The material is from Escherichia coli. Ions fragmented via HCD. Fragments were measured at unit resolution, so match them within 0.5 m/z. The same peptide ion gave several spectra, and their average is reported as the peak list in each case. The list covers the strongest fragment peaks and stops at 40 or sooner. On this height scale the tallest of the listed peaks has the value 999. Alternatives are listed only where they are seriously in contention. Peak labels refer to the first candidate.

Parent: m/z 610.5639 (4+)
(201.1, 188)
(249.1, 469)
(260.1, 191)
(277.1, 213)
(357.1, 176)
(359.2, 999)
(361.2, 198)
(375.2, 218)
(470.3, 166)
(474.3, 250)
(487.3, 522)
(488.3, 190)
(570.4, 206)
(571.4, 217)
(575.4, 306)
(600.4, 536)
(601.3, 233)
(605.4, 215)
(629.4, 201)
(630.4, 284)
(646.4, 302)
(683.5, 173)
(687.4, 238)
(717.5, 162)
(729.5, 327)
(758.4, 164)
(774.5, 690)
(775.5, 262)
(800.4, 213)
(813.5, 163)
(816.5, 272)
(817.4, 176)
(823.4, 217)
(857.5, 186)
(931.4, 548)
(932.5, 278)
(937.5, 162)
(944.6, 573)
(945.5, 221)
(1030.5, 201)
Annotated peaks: 361.2 y(3) | 474.3 y(4) | 575.4 y(5) | 646.4 y(6) | 717.5 y(7) | 359.2 y(7)^2+ | 774.5 y(8) | 375.2 b(3) | 630.4 b(6) | 758.4 b(7) | 857.5 b(8) | 629.4 y(6)-NH3 | 775.5 y(8) isotope
Peptide matches:
1. FVQPGTQVYDLGC[+57.0215]SLGAATLSVR [99%]
Chemical formula: C107H171N29O34S
Monoisotopic mass: 2438.2264 Da
Source protein: Carboxy-S-adenosyl-L-methionine synthase (cmoA, P76290)
Residues: 53-75
Species: Escherichia coli
Residues whose order the peaks leave open: F1-Q3, P4-T6, Y9-L15, S21-R23